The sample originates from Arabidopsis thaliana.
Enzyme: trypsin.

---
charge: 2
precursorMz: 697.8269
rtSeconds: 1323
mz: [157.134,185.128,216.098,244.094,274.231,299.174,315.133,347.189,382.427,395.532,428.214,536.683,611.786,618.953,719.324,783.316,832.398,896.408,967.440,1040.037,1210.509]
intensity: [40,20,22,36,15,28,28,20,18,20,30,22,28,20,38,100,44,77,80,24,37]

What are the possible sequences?
ALNEALSM(+15.99)SDAEK [99%]

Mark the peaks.
a(2)+ = 157.134, b(2)+ = 185.128, int(NE-CO) = 216.098, int(NE) = 244.094, b(3)+ = 299.174, y(3)+ = 347.189, b(4)+ = 428.214, y(7)-CH4SO+ = 719.324, y(7)+ = 783.316, y(8)-CH4SO+ = 832.398, y(8)+ = 896.408, y(9)+ = 967.440, y(11)+ = 1210.509

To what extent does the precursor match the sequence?
The theoretical value, m/z 697.8270, yields a relative error of -0.2 ppm.

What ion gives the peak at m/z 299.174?
The ion b(3)+ accounts for m/z 299.174: the first 3 residues (ALN), charge 1+.

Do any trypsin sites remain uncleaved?
There are none.

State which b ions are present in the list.
b2, b3 and b4.